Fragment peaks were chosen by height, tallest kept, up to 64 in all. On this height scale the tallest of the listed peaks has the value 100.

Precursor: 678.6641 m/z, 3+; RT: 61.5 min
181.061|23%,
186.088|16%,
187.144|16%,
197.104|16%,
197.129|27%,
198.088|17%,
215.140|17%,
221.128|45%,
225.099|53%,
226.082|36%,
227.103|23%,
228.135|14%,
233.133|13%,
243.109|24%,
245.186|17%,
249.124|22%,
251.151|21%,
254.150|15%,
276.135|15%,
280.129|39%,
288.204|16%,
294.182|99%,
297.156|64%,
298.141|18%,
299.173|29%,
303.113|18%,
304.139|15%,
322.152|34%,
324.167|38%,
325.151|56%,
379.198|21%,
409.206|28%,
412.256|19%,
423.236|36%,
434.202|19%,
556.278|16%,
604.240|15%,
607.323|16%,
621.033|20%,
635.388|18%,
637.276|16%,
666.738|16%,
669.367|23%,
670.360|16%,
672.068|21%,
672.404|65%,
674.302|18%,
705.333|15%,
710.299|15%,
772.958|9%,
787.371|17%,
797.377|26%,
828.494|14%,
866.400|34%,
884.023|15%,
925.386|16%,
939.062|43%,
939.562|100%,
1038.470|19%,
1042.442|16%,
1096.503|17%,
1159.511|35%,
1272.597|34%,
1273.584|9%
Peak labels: 294.182 [y2 +FK] | 409.206 [y3 +D] | 556.278 [y4 +F] | 669.367 [y5 +L] | 1159.511 [y9] | 1272.597 [y10 +L] | 705.333 [y11++ +H] | 797.377 [y13++ +PS] | 243.109 [b2 +QN] | 225.099 [b2-H2O] | 226.082 [b2-NH3] | 324.167 [b3-H2O] | 325.151 [b3-NH3] | 423.236 [b4-H2O] | 607.323 [b6-H2O] | 304.139 [internal-PSH-H2O] | 322.152 [internal-PSH] | 710.299 [internal-PSHLC[+57.0215]D]
Possible sequences:
#1 QNVVPSHLC[+57.0215]DTNLFDFK (0.99)
Mods: carbamidomethylation on C9
Formula: C90H136N24O28S
Calculated monoisotopic mass: 2032.9677 Da
Matched intensity: 36%
Backbone bonds with an ion: 9 of 16
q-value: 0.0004
Precursor neutral mass: 2032.970 Da
Termini: one end was not made by the enzyme
Residues whose order the peaks leave open: Q1-N2, P5-S6, C9-N12, F16-K17

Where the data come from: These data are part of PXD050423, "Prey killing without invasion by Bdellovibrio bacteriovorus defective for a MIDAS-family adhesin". Recorded for this sample: organism: Escherichia coli prey with Bdellovibrio bacteriovorus predator; strain: B. bacteriovorus HD100 Δbd0875 on E. coli S17-1; material: empty bdelloplasts enriched by Percoll gradient; genotype: predator deletion of bd0875 (MIDAS adhesin). The sample was digested using trypsin. The instrument was Q Exactive, and the fragmentation method was HCD.